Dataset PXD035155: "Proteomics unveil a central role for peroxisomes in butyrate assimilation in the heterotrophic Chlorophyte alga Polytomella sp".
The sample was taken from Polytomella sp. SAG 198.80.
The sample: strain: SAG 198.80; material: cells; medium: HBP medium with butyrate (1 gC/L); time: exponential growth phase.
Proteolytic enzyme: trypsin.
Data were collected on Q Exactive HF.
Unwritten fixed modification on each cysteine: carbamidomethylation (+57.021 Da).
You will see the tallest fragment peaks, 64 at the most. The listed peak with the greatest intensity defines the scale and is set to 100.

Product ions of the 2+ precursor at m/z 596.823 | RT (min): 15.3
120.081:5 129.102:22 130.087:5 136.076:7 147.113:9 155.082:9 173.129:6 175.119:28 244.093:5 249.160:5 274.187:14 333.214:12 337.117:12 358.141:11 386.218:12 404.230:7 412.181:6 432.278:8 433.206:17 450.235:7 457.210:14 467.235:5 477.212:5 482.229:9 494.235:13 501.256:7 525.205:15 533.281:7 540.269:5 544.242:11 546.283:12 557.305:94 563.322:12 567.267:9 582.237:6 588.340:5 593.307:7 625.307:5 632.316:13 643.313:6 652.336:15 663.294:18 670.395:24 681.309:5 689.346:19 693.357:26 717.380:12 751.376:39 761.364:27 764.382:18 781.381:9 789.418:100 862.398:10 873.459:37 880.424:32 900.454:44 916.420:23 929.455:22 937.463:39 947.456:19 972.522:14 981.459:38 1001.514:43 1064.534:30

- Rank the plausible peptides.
  KFQPEMVSVK (0.99)

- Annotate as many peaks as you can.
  [(789.418, "y7"), (900.454, "y8-NH3"), (1064.534, "y9"), (761.364, "b6"), (129.102, "y1-H2O"), (929.455, "b8-H2O"), (947.456, "b8"), (457.210, "int. PEMV"), (563.322, "y5"), (386.218, "b3-H2O"), (333.214, "y3"), (358.141, "int. PEM"), (544.242, "int. PEMVS"), (147.113, "y1"), (432.278, "y4"), (404.230, "b3"), (450.235, "y8-H2O^2"), (643.313, "int. PEMVSV"), (130.087, "y1-NH3"), (120.081, "imm F")]

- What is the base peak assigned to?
  m/z 789.418 is identified as y7, representing the last 7 residues (PEMVSVK), charge 1+.

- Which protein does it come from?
  1-deoxy-D-xylulose-5-phosphate reductoisomerase (PPAR00522_LOCUS13279, A0A7S0YID7, Polytomella parva), residues 101 to 110.

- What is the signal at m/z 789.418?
  mz=789.418; ion=y7; description=the last 7 residues (PEMVSVK), charge 1+